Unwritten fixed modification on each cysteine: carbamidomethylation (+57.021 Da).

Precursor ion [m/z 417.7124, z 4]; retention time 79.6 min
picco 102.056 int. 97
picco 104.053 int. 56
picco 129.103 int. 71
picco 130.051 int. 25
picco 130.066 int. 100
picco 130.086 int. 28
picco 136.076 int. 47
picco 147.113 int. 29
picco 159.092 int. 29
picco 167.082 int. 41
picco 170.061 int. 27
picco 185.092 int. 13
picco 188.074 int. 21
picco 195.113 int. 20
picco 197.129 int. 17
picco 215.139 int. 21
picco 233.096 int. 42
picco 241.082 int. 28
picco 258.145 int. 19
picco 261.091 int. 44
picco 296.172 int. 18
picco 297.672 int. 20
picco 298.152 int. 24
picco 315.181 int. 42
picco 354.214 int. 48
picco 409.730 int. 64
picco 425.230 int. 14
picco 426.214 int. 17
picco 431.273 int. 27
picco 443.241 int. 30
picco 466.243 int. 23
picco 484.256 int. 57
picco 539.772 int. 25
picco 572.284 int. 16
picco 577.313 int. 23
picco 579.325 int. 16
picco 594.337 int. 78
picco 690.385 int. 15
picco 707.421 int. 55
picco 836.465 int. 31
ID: KWQEEMELYRQK [99%]
Formula: C74H114N20O22S; Theoretical neutral mass: 1666.8137 Da; Bonds covered: 9 of 11; Source protein: Apolipoprotein A-I (APOA1, P02647); Residues: 131-142; Measured neutral mass: 1666.820 Da
Assignments: immonium E 102.056 | immonium M 104.053 | y1-H2O 129.103 | y1-NH3 130.086 | immonium Y 136.076 | y1 147.113 | immonium W 159.092 | internal EM-CO 233.096 | y2-NH3 258.145 | internal EM 261.091 | y4 2+ 297.672 | b2-NH3 298.152 | b2 315.181 | y5 2+ 354.214 | y6-H2O 2+ 409.730 | b3-H2O 425.230 | b3-NH3 426.214 | y3 431.273 | b3 443.241 | y7 2+ 484.256 | y8-H2O 2+ 539.772 | b4 572.284 | y4-NH3 577.313 | y4 594.337 | y5 707.421 | y6 836.465

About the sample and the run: Species sampled: Homo sapiens. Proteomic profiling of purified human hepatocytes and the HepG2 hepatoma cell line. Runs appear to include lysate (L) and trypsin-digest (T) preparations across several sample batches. Conditions of this sample: method: Q Exactive, LC-MS/MS. The protein sample was treated with trypsin for digestion. Precursors were fragmented using HCD.